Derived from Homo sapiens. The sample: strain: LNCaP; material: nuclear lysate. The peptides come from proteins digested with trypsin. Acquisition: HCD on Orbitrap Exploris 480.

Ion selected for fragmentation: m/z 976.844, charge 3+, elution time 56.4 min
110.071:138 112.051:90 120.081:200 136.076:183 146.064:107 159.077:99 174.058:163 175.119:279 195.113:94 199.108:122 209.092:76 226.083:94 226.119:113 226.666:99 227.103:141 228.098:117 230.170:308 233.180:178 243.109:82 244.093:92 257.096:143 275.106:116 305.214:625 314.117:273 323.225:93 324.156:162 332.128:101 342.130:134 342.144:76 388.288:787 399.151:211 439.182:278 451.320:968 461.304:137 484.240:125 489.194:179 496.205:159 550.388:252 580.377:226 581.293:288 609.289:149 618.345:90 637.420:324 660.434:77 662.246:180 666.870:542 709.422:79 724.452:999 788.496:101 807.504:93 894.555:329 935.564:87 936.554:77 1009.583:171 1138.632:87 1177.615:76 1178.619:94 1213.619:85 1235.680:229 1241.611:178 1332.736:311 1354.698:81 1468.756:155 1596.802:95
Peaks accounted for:
120.08 immonium F
146.06 a1
159.08 int. TG
174.06 b1
195.11 int. PP
199.11 int. PE-CO
209.09 int. PE-H2O
226.08 int. NE-H2O
226.12 int. QP
227.10 int. PE
243.11 int. NQ
244.09 int. NE
257.10 b2-H2O
275.11 b2
305.21 intact tag
314.12 b3-H2O
324.16 int. PPE
332.13 b3
342.13 int. PED
399.15 int. PEDG
439.18 int. PPED
451.32 y1
496.21 int. PPEDG
550.39 y2
580.38 int. FK[+304.2071]
609.29 int. PPEDGI
618.35 y9^2
637.42 y3
660.43 int. K[+304.2071]LN
662.25 b6
666.87 y10^2
709.42 int. EFK[+304.2071]
724.45 y4
788.50 int. K[+304.2071]LNQ
807.50 int. FK[+304.2071]LN
894.56 y6
1009.58 y7
1138.63 y8
1213.62 a8
1235.68 y9
1241.61 b8
1332.74 y10
1354.70 b9
1596.80 b11
Matches:
- [+42.0106]-MTGSNEFK[+304.2071]LNQPPEDGISSVK[+304.2071] | secure
Calculated mass: 2927.5196 Da | Intensity explained: 72% | Protein's organism: Homo sapiens